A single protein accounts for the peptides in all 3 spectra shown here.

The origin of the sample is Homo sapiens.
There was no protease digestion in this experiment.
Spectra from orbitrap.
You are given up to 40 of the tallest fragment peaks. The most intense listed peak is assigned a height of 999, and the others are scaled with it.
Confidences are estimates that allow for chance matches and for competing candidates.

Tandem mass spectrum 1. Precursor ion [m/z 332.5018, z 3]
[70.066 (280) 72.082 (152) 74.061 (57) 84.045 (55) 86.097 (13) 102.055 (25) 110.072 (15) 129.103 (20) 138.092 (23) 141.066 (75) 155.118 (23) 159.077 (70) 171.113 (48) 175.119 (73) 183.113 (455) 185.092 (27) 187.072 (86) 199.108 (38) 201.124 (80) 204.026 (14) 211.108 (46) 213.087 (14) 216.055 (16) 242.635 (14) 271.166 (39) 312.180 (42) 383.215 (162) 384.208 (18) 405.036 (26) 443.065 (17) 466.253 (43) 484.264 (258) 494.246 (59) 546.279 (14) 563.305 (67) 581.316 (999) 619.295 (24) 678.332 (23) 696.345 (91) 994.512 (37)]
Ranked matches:
- EVADPTAHR, probability 99%
Ions assigned: 581.32 -> y5; 70.07 -> Imm-P; 484.26 -> y4; 383.22 -> y3; 72.08 -> Imm-V; 696.35 -> y6; 187.07 -> internal AD; 201.12 -> a2; 175.12 -> y1; 159.08 -> internal AD-CO; 563.31 -> y5-H2O; 74.06 -> Imm-T; 84.05 -> Imm-E-H2O; 171.11 -> internal VA; 211.11 -> b2-H2O; 466.25 -> y4-H2O; 312.18 -> y2; 199.11 -> internal PT; 185.09 -> internal DP-CO; 102.06 -> a1; 678.33 -> y6-H2O; 110.07 -> Imm-H; 242.64 -> y4²⁺; 213.09 -> internal DP

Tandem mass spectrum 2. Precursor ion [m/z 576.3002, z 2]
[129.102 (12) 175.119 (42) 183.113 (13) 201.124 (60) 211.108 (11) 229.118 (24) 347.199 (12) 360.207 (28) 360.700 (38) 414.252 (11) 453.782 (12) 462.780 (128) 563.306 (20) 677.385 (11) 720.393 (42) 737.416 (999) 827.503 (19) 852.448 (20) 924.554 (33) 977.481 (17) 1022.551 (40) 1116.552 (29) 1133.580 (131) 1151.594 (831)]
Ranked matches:
- EVADPTAHRR, probability 99%
Ions assigned: 737.42 -> y6; 1151.59 -> precursor; 201.12 -> a2; 175.12 -> y1; 720.39 -> y6-NH3; 1022.55 -> y9; 360.70 -> y6-NH3²⁺; 360.21 -> y6-H2O²⁺; 229.12 -> b2; 563.31 -> internal PTAHR; 852.45 -> y7; 977.48 -> b9; 211.11 -> b2-H2O

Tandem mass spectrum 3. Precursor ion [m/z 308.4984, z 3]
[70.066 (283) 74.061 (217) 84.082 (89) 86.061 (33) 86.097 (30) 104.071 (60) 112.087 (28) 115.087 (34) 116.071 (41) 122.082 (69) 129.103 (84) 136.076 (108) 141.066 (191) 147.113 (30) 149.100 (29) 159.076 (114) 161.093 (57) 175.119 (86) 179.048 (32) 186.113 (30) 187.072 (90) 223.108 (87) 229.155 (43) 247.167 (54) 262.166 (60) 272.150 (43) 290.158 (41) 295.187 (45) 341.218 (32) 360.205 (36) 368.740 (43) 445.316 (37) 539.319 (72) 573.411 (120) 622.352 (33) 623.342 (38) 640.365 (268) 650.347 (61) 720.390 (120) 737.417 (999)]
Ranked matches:
- ADPTAHRR, probability 95%
Ions assigned: 737.42 -> y6; 70.07 -> Imm-P; 640.37 -> y5; 74.06 -> Imm-T; 720.39 -> y6-NH3; 159.08 -> a2; 187.07 -> b2; 175.12 -> y1; 539.32 -> y4; 623.34 -> y5-NH3; 360.21 -> y6-H2O²⁺; 622.35 -> y5-H2O; 112.09 -> Imm-R-NH3

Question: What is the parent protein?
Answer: KN motif and ankyrin repeat domain-containing protein 2 (KANK2, Q63ZY3).

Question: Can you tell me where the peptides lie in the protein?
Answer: EVADPTAHR (488-496), EVADPTAHRR (488-497), ADPTAHRR (490-497).

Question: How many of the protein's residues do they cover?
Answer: The peptides cover 10 of the 851 residues, i.e. 1%.